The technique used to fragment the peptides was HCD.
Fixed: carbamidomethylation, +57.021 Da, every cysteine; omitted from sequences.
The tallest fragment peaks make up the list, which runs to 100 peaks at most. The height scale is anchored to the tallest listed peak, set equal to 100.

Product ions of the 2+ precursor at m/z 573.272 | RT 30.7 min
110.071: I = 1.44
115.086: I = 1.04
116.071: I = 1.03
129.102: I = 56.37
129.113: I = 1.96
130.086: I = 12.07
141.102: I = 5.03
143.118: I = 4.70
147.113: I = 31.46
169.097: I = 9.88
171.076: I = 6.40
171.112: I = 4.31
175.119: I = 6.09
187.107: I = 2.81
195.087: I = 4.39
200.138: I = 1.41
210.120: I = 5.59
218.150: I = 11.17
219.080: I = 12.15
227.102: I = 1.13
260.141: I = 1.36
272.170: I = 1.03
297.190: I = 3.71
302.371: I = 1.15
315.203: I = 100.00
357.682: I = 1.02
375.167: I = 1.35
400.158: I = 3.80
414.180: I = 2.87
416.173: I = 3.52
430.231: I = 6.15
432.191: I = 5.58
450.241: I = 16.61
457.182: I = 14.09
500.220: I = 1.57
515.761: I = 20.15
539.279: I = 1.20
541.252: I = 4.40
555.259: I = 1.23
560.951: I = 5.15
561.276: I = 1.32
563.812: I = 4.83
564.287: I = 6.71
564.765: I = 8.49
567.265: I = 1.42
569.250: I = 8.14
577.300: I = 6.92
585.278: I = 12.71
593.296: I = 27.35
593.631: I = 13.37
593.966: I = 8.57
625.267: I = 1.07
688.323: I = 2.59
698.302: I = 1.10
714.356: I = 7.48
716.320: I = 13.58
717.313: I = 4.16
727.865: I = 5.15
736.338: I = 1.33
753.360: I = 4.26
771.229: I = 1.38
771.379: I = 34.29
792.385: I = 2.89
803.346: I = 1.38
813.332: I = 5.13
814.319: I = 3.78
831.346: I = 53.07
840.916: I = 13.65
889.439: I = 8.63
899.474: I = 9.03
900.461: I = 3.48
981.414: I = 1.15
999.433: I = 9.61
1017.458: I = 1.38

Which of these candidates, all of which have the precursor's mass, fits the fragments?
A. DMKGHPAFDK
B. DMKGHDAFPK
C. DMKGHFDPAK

Choice C, DMKGHFDPAK. The b and y ions that match come to 13 for A, 13 for B and 19 for C.

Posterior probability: 0.99
What each peak is:
315.203 y(3)
129.102 y(1)-H2O
831.346 b(7)
771.379 y(7)
147.113 y(1)
515.761 y(9) 2+
450.241 y(8) 2+
457.182 internal GHFD
716.320 b(6)
219.080 a(2)
130.086 y(1)-NH3
218.150 y(2)
169.097 internal PA
999.433 b(9)
899.474 y(8)
564.765 prec-NH3 2+
569.250 b(5)
714.356 y(6)
577.300 y(5)
430.231 y(4)
432.191 b(4)
813.332 b(7)-H2O
141.102 internal PA-CO
541.252 a(5)
195.087 internal GH
400.158 internal HFD
814.319 b(7)-NH3
297.190 y(3)-H2O
416.173 b(7) 2+
414.180 b(4)-H2O
688.323 a(6)
500.220 b(9) 2+
110.071 H immonium
200.138 y(2)-H2O
803.346 a(7)
260.141 internal MK
375.167 b(3)
698.302 b(6)-H2O
357.682 y(6) 2+